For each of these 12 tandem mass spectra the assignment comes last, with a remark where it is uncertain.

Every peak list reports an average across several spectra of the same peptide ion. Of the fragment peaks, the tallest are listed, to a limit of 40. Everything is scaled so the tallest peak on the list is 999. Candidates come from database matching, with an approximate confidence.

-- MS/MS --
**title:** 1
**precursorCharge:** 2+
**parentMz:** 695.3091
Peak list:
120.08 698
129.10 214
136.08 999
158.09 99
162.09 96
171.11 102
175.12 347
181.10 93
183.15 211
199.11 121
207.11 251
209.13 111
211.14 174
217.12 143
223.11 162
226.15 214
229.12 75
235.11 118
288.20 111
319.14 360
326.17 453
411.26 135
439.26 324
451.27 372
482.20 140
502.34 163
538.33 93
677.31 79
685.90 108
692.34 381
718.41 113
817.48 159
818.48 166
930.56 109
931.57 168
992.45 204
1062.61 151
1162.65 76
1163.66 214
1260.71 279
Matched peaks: 120.08 -> Imm-F; 136.08 -> Imm-Y; 207.11 -> a2; 235.11 -> b2; 319.14 -> y2; 482.20 -> y3; 692.34 -> y5; 992.45 -> y8
Best hit: FSYN[+0.9840]GQPLYHY
Est. probability: 0.99
From protein: S-(hydroxymethyl)glutathione dehydrogenase (frmA, P25437); Order taken from the database: F1-S2, N4-Q6, P7-L8, H10-Y11

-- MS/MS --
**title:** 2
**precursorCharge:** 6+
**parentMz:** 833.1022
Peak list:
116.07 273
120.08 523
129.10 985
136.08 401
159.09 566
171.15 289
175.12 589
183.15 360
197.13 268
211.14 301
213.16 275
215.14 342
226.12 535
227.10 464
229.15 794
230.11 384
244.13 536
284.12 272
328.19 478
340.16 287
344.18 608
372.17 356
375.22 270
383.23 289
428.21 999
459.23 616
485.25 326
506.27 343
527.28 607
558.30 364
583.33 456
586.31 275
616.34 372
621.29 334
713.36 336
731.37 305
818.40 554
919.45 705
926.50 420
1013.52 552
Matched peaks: 120.08 -> Imm-F; 159.09 -> Imm-W; 175.12 -> y1; 226.12 -> int. SGV-18; 230.11 -> int. AAS; 244.13 -> int. SGV; 284.12 -> int. EPG; 372.17 -> b3; 485.25 -> b4; 616.34 -> y5; 713.36 -> b6; 731.37 -> y6; 818.40 -> y7; 919.45 -> y8
Best hit: FSHLVEPGLNWKPTFIDEVKPVN[+0.9840]VEAVRELAASGVMLTSDENVVR
Est. probability: 0.30
Lower-ranked matches: FSHLVEPGLN[+0.9840]WKPTFIDEVKPVNVEAVRELAASGVMLTSDENVVR (0.30)
Too few site-determining ions to place the modification firmly.

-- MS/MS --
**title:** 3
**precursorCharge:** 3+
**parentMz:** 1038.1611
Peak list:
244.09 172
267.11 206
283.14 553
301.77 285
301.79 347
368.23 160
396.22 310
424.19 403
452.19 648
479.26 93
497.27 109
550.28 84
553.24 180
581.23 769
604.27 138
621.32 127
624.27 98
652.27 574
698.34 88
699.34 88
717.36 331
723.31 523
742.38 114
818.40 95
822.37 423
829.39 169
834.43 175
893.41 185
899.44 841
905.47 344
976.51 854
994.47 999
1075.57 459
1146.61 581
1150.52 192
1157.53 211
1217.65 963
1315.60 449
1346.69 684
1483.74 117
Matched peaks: 244.09 -> b3; 424.19 -> a5; 452.19 -> b5; 553.24 -> a6; 581.23 -> b6; 624.27 -> a7; 652.27 -> b7; 723.31 -> b8; 822.37 -> b9; 893.41 -> b10; 1315.60 -> y12-18
Best hit: GDAAHEAAVAANVAMLMRLHGHEDLQAN[+0.9840]AQ
Est. probability: 0.50
Lower-ranked matches: GDAAHEAAVAAN[+0.9840]VAMLMRLHGHEDLQANAQ (0.35)
Too few site-determining ions to place the modification firmly.
From protein: Bifunctional protein TrpGD (trpGD, P00904)

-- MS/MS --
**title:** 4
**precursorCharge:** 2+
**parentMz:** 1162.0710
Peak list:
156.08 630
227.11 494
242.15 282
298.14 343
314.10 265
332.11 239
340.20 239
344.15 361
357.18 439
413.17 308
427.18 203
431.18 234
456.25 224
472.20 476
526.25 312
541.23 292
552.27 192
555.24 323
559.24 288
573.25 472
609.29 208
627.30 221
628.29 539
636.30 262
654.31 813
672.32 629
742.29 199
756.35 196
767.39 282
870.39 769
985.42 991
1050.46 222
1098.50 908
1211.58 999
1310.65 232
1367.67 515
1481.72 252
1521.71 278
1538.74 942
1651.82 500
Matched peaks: 156.08 -> y1; 227.11 -> y2; 242.15 -> b3; 314.10 -> int. DDT-18; 332.11 -> int. DDT; 340.20 -> y3; 344.15 -> int. LDD; 357.18 -> b4; 431.18 -> int. DDTV; 456.25 -> int. IIDN; 472.20 -> b5; 555.24 -> b6-18; 573.25 -> b6; 628.29 -> y5; 654.31 -> b7-18; 672.32 -> b7; 756.35 -> y6; 767.39 -> b8-18; 870.39 -> y7; 985.42 -> y8; 1098.50 -> y9; 1211.58 -> y10; 1310.65 -> y11; 1367.67 -> y12; 1481.72 -> y13; 1521.71 -> y14-17; 1538.74 -> y14; 1651.82 -> y15
Best hit: GALDDTVIGNGVIIDNQC[+57.0215]QIAH
Est. probability: 0.99
Order taken from the database: G1-L3, C18-Q19

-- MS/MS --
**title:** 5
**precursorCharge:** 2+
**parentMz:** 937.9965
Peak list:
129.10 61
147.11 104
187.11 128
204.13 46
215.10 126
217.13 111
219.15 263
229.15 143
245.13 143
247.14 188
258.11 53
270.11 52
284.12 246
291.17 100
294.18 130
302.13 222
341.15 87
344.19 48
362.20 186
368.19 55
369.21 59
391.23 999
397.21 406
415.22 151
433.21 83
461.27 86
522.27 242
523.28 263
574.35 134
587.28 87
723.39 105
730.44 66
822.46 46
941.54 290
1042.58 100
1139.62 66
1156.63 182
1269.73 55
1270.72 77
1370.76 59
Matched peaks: 129.10 -> y1-18; 147.11 -> y1; 187.11 -> y2-17; 204.13 -> y2; 219.15 -> a2; 247.14 -> b2; 258.11 -> int. ADA; 291.17 -> y3; 344.19 -> y4-18; 362.20 -> y4; 368.19 -> int. PNGV; 433.21 -> b4; 461.27 -> y5; 574.35 -> y6; 587.28 -> b6-18; 730.44 -> y8; 941.54 -> y10; 1042.58 -> y11
Best hit: FVADATIN[+0.9840]TPNGVLVASGK
Est. probability: 0.99
From protein: Ribosome-associated inhibitor A (raiA, P0AD49); Order taken from the database: F1-V2, A3-D4, A5-N8, P10-N11, G12-V13

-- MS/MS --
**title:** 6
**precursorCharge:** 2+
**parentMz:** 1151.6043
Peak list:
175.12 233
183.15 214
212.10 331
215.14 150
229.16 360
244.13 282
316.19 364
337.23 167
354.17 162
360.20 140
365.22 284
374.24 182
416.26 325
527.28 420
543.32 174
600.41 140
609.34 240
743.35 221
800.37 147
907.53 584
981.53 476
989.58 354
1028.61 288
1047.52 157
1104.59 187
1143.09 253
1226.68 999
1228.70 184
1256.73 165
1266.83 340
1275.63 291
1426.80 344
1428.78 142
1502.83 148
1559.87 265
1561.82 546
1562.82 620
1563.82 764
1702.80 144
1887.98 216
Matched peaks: 374.24 -> y3; 600.41 -> y5; 743.35 -> b7; 800.37 -> b8; 1143.09 -> precursor-17^2+; 1559.87 -> y14; 1702.80 -> b16
Best hit: GGQVTYHGPGQQVMYVLLNLK
Est. probability: 0.60

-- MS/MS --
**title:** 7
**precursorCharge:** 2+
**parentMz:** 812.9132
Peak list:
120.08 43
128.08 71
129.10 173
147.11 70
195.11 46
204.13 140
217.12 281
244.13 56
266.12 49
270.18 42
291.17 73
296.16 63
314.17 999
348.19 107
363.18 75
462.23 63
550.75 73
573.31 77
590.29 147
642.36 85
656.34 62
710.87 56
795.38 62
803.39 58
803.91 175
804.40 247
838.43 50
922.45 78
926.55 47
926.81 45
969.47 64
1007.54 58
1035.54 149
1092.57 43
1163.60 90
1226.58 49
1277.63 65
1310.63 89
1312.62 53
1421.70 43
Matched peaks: 120.08 -> Imm-F; 129.10 -> y1-18; 147.11 -> y1; 204.13 -> y2; 291.17 -> y3; 348.19 -> y4; 462.23 -> y5; 590.29 -> y7; 710.87 -> y15^2+; 803.91 -> precursor-18^2+; 804.40 -> precursor-17^2+; 922.45 -> b9; 1007.54 -> a10; 1035.54 -> b10; 1092.57 -> b11; 1163.60 -> b12; 1277.63 -> b13; 1421.70 -> b15
Best hit: FGGGNRYGLIGANGSGK
Est. probability: 0.99
From protein: Probable ATP-binding protein YbiT (ybiT, P0A9U3); Order taken from the database: F1-G2, G3-L9

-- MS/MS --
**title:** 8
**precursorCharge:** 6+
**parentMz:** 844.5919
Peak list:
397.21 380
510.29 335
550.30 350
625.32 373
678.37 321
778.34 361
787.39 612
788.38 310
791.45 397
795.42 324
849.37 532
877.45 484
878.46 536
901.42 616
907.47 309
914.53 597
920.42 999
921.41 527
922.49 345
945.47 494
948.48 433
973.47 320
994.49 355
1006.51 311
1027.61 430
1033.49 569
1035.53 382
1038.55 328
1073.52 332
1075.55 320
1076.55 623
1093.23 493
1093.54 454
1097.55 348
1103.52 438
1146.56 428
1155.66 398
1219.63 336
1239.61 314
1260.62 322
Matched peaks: 397.21 -> int. PEAV; 510.29 -> int. PEAVI; 625.32 -> int. PEAVIN[+0.9840]; 778.34 -> y7; 849.37 -> y8; 901.42 -> b8; 920.42 -> y9; 921.41 -> y9 13C; 1033.49 -> y10; 1146.56 -> y11
Best hit: FEPEAVIN[+0.9840]VATLTGAC[+57.0215]VIALGHHITGLM[+15.9949]ANHNPLAHELIAASEQSGDR
Est. probability: 0.45
Lower-ranked matches: FEPEAVINVATLTGAC[+57.0215]VIALGHHITGLM[+15.9949]ANHN[+0.9840]PLAHELIAASEQSGDR (0.15)
Too few site-determining ions to place the modification firmly.

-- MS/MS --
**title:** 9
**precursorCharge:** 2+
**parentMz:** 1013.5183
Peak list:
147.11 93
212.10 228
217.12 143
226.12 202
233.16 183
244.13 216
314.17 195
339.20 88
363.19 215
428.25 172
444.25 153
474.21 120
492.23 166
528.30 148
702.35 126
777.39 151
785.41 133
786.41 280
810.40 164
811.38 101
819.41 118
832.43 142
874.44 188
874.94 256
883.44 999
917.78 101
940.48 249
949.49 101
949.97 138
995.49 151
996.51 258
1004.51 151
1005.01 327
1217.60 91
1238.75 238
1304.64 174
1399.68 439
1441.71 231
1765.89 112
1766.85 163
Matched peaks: 147.11 -> y1; 212.10 -> int. PN; 233.16 -> a2; 363.19 -> y3; 474.21 -> y4-18; 492.23 -> y4; 777.39 -> y6; 832.43 -> b13^2+; 874.44 -> y14-18^2+; 874.94 -> y14-17^2+; 883.44 -> y14^2+; 940.48 -> b15^2+; 1004.51 -> precursor-18^2+; 1005.01 -> precursor-17^2+; 1217.60 -> y9; 1304.64 -> y10; 1441.71 -> y11; 1765.89 -> y14
Best hit: FLPNLHSHRFWVESEK
Est. probability: 0.99
From protein: Large ribosomal subunit protein bL28 (rpmB, P0A7M2); Order taken from the database: F1-L2, P3-L5, H8-F10, W11-V12, S14-E15

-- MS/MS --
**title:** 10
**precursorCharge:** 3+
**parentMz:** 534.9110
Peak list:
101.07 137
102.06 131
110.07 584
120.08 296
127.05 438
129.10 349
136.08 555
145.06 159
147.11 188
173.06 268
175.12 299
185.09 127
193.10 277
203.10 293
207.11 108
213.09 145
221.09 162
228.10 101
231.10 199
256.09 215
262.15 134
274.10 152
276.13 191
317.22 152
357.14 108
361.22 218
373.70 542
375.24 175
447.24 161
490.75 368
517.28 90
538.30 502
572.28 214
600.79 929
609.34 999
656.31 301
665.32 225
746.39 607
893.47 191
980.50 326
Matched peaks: 102.06 -> Imm-E; 110.07 -> Imm-H; 120.08 -> Imm-F; 136.08 -> Imm-Y; 145.06 -> a2; 173.06 -> b2; 175.12 -> y1; 193.10 -> int. GY-28; 203.10 -> int. TE-28; 213.09 -> int. TE-18; 221.09 -> int. GY; 231.10 -> int. TE; 256.09 -> b3-18; 262.15 -> y2; 274.10 -> b3; 373.70 -> y6^2+; 375.24 -> y3; 447.24 -> y7^2+; 490.75 -> y8^2+; 538.30 -> y4; 572.28 -> y9^2+; 600.79 -> y10^2+; 609.34 -> y5; 656.31 -> y11-18^2+; 665.32 -> y11^2+; 746.39 -> y6; 893.47 -> y7; 980.50 -> y8
Best hit: GDTEGYSFHAYLSR
Est. probability: 0.99
Order taken from the database: G1-D2

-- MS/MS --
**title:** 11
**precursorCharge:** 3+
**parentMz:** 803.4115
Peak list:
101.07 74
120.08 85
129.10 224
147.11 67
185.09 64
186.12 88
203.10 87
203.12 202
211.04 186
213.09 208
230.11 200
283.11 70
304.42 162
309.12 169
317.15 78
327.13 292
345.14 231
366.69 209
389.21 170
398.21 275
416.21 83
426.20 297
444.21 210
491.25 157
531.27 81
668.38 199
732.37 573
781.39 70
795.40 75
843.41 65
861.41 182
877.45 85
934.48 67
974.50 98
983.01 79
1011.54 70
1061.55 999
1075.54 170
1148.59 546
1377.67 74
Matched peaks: 120.08 -> Imm-F; 129.10 -> y1-18; 147.11 -> y1; 186.12 -> y2-18; 203.10 -> a2; 213.09 -> b2-18; 317.15 -> a3; 327.13 -> b3-18; 345.14 -> b3; 366.69 -> y7^2+; 389.21 -> y4; 416.21 -> a4; 426.20 -> b4-18; 444.21 -> b4; 491.25 -> int. FTIE; 668.38 -> y7-64; 732.37 -> y7; 861.41 -> y8; 974.50 -> y9; 983.01 -> y18^2+; 1011.54 -> y10-64; 1075.54 -> y10
Best hit: ETNVVLKPGM[+15.9949]TFTIEPM[+15.9949]VNAGK
Est. probability: 0.90
From protein: Methionine aminopeptidase (map, P0AE18); Order taken from the database: E1-N3, V5-F12, P16-V18, N19-G21

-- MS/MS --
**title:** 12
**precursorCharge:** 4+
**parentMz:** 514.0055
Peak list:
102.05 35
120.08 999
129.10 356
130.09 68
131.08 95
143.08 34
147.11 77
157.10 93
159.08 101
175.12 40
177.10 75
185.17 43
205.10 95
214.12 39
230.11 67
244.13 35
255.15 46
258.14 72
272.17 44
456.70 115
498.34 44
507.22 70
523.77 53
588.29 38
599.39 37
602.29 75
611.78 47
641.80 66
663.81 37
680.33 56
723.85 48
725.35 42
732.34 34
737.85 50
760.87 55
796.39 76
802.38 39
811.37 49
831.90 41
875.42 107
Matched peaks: 102.05 -> Imm-E; 120.08 -> Imm-F; 129.10 -> y1-18; 130.09 -> y1-17; 131.08 -> int. SA-28; 143.08 -> int. AA; 147.11 -> y1; 157.10 -> int. GV; 159.08 -> int. SA; 177.10 -> a2; 205.10 -> b2; 214.12 -> int. AAA; 230.11 -> int. SAA; 244.13 -> int. GVS; 258.14 -> y2-18; 725.35 -> y15^2+; 760.87 -> y16^2+; 796.39 -> y17^2+; 831.90 -> y18^2+; 875.42 -> y19^2+
Best hit: FGVSAAAAVAVAAGPVEAAEEK, carrying a potassium ion in place of a proton (+37.956 Da) at an undetermined site
Est. probability: 0.90
From protein: Large ribosomal subunit protein bL12 (rplL, P0A7K2)

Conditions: Derived from Escherichia coli. Fragmentation type: HCD.